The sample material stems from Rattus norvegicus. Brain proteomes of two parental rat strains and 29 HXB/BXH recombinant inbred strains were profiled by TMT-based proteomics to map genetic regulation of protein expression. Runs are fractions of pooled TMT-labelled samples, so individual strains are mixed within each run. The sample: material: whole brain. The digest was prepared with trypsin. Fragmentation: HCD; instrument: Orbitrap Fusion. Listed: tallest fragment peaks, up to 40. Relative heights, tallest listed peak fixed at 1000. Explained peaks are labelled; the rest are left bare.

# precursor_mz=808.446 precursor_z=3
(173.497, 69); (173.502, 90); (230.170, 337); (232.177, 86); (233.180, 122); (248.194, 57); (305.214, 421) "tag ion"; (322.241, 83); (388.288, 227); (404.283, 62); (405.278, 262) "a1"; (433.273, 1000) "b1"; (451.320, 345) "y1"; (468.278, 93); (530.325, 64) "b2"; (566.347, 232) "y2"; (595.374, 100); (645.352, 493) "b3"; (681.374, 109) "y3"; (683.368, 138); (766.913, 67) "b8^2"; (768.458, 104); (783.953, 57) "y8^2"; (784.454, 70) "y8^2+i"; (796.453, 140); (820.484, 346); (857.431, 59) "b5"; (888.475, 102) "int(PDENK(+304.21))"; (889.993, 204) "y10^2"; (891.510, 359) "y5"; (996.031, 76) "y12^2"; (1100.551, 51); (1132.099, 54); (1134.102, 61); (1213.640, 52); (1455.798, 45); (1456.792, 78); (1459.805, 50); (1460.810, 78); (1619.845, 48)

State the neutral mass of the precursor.
2422.316 Da; that is (m/z − 1.00728) times 3.

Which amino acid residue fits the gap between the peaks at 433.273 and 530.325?
The step is 97.052; proline (P) has residue mass 97.053 and matches it.

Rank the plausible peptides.
(+304.21)-QPDPDENK(+304.21)PLDDK(+304.21) (99%)